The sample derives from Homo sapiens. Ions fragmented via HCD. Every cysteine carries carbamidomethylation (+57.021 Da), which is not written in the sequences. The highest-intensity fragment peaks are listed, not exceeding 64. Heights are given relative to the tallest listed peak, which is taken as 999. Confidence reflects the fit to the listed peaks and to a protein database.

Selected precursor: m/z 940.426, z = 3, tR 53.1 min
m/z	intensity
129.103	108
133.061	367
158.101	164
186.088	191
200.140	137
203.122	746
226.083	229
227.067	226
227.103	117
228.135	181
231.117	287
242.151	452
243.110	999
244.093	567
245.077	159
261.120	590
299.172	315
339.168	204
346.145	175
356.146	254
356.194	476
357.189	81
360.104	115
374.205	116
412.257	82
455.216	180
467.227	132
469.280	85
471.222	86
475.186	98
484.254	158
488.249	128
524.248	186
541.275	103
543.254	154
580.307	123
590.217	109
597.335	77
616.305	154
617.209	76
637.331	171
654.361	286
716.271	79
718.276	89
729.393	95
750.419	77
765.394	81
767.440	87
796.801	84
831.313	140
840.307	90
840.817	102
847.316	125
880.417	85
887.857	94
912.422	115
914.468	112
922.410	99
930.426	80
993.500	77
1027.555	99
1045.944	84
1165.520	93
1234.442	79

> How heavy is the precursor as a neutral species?
Neutral mass: 2818.256 Da; formula: (m/z − 1.00728) × 3.

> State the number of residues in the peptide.
24 amino acid residues.

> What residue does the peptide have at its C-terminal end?
N, asparagine.

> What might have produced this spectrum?
MVDEDQEEEEDKDSILGQIQNLQN (prob. 99%)

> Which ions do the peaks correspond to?
133.061	y1
203.122	a2
231.117	b2
243.110	y2-H2O
244.093	y2-NH3
261.120	y2
299.172	internal LGQ
346.145	b3
356.194	y3-H2O
360.104	internal DED
374.205	y3
412.257	internal ILGQ
469.280	internal IQNL
471.222	y4-NH3
475.186	b4
484.254	internal QIQN
488.249	y4
590.217	b5
616.305	y5
718.276	b6
729.393	y6
796.801	b13++
831.313	b14-H2O++
847.316	b7
887.857	b15-H2O++
914.468	y8
1027.555	y9
1045.944	b18++
1234.442	b10

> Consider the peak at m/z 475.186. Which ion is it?
m/z 475.186 is due to b4, that is, the first 4 residues (MVDE), charge 1+.

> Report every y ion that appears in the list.
y1, y2, y3, y4, y5, y6, y8 and y9.

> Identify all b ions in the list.
b2, b3, b4, b5, b6, b7, b10, b13 and b18.

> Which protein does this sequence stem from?
Complexin-4 (CPLX4, Q7Z7G2), residues 109 to 132.